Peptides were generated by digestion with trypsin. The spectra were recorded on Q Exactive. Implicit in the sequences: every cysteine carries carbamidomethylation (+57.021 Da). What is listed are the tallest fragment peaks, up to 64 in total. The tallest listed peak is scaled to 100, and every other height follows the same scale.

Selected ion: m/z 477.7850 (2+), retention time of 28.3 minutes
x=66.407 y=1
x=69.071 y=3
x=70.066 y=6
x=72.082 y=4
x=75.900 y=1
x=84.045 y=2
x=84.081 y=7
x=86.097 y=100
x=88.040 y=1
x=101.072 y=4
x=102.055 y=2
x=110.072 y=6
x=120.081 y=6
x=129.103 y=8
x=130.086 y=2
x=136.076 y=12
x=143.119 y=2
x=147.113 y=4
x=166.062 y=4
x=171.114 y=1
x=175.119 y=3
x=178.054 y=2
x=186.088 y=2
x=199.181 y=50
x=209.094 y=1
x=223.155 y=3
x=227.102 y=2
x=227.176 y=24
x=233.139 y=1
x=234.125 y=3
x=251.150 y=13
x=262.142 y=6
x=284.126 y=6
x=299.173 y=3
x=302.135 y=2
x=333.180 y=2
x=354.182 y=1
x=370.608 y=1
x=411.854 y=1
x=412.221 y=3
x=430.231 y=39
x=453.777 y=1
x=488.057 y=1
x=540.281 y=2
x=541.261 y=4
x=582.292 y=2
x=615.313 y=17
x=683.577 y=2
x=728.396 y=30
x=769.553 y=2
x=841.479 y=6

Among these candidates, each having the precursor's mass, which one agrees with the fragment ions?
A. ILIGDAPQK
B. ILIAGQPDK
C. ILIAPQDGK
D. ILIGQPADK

The answer is D.

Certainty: 99%
Fragment annotation:
mz,ion
147.113,y1 +K
262.142,y2 +D
333.180,y3 +A
430.231,y4 +P
615.313,y6 +GQ
728.396,y7 +I
841.479,y8 +L
227.176,b2 +IL
129.103,y1-H2O
130.086,y1-NH3
412.221,y4-H2O
540.281,y5-H2O
541.261,y5-NH3
199.181,a2
143.119,internal IG-CO
171.114,internal IG
186.088,internal GQ
284.126,internal PAD
299.173,internal IGQ
70.066,P immonium
84.045,Q-NH3 immonium
84.081,K-NH3 immonium
86.097,L/I immonium
88.040,D immonium
101.072,Q immonium